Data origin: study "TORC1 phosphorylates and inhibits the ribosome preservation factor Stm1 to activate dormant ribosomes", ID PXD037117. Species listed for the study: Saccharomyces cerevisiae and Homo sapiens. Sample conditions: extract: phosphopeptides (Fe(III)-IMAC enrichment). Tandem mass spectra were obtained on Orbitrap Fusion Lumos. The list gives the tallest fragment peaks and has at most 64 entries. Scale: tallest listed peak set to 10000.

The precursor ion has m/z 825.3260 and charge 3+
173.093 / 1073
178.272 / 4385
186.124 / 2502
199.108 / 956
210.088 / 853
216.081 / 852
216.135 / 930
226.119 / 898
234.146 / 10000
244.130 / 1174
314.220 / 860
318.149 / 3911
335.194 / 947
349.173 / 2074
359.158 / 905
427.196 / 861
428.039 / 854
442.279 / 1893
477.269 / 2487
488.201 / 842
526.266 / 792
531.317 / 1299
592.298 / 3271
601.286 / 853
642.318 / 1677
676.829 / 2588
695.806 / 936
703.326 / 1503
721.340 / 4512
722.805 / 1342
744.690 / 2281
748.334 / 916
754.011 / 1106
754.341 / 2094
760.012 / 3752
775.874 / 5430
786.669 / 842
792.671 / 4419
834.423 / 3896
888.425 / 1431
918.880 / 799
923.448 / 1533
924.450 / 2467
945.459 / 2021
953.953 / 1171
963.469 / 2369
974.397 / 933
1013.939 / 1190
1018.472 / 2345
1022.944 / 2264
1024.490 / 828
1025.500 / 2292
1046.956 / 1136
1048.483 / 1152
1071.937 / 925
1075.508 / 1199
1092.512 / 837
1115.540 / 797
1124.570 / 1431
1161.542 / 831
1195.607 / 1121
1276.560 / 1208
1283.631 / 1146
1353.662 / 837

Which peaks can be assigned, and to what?
y2 +SK (234.15); y3 +D (349.17); y4 +K (477.27); y5 +D (592.30); y6 +E (721.34); y7 +L (834.42); y8 +E (963.47); y9 +E (1092.51); b2 +GK (186.12); b3 +K (314.22); b4 +Q (442.28); y2-18 (216.14); y6-18 (703.33); y8-18 (945.46); y10-98 (1161.54); y11-98 (1276.56); y12-98^2 (695.81); b8-98 (888.43); b18-98^2 (1071.94); parent-98^3 (792.67); internal-DK (244.13); internal-DKD (359.16); internal-EDKD (488.20)

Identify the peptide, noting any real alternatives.
GKKQS(+79.97)FDDNDS(+79.97)EELEDKDSK (confidence 99%)